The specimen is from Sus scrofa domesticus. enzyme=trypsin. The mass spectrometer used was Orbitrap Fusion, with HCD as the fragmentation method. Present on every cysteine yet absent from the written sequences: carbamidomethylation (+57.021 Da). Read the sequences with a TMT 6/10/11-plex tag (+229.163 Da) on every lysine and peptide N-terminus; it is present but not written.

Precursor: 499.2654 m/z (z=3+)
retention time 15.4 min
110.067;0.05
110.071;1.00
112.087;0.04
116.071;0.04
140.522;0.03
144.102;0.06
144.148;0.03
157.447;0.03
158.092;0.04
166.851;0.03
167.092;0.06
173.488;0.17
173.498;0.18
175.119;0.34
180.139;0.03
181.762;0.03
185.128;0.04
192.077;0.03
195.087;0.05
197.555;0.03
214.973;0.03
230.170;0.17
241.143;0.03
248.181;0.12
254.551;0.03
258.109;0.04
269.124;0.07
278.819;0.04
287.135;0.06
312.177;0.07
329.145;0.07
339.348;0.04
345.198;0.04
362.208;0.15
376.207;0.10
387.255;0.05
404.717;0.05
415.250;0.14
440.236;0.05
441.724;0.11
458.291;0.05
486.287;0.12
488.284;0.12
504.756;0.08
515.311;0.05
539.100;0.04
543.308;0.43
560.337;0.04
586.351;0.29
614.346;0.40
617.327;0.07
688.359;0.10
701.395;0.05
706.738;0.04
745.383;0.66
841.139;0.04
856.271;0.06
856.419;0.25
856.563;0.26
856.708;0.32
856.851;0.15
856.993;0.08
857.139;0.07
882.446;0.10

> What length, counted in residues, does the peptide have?
Its length is 13 residues.

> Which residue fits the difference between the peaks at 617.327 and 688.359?
For a gap of 71.032, the match is alanine (A), with residue mass 71.037.

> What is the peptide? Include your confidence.
GQAGAHGAEALER (99%)

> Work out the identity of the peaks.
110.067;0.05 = ?
110.071;1.00 = H immonium
112.087;0.04 = R-NH3 immonium
116.071;0.04 = ?
140.522;0.03 = ?
144.102;0.06 = ?
144.148;0.03 = ?
157.447;0.03 = ?
158.092;0.04 = y(1)-NH3
166.851;0.03 = ?
167.092;0.06 = int HG-CO
173.488;0.17 = ?
173.498;0.18 = ?
175.119;0.34 = y(1)
180.139;0.03 = ?
181.762;0.03 = ?
185.128;0.04 = int AL
192.077;0.03 = ?
195.087;0.05 = int HG
197.555;0.03 = ?
214.973;0.03 = ?
230.170;0.17 = whole tag
241.143;0.03 = ?
248.181;0.12 = ?
254.551;0.03 = ?
258.109;0.04 = int GAE
269.124;0.07 = ?
278.819;0.04 = ?
287.135;0.06 = y(2)-NH3
312.177;0.07 = ?
329.145;0.07 = int GAEA
339.348;0.04 = ?
345.198;0.04 = ?
362.208;0.15 = ?
376.207;0.10 = b(6)^2+
387.255;0.05 = a(2)
404.717;0.05 = b(7)^2+
415.250;0.14 = b(2)
440.236;0.05 = b(8)^2+
441.724;0.11 = y(8)^2+
458.291;0.05 = a(3)
486.287;0.12 = b(3)
488.284;0.12 = y(4)
504.756;0.08 = b(9)^2+
515.311;0.05 = a(4)
539.100;0.04 = ?
543.308;0.43 = b(4)
560.337;0.04 = ?
586.351;0.29 = a(5)
614.346;0.40 = b(5)
617.327;0.07 = y(5)
688.359;0.10 = y(6)
701.395;0.05 = ?
706.738;0.04 = ?
745.383;0.66 = y(7)
841.139;0.04 = ?
856.271;0.06 = ?
856.419;0.25 = ?
856.563;0.26 = ?
856.708;0.32 = ?
856.851;0.15 = ?
856.993;0.08 = ?
857.139;0.07 = ?
882.446;0.10 = y(8)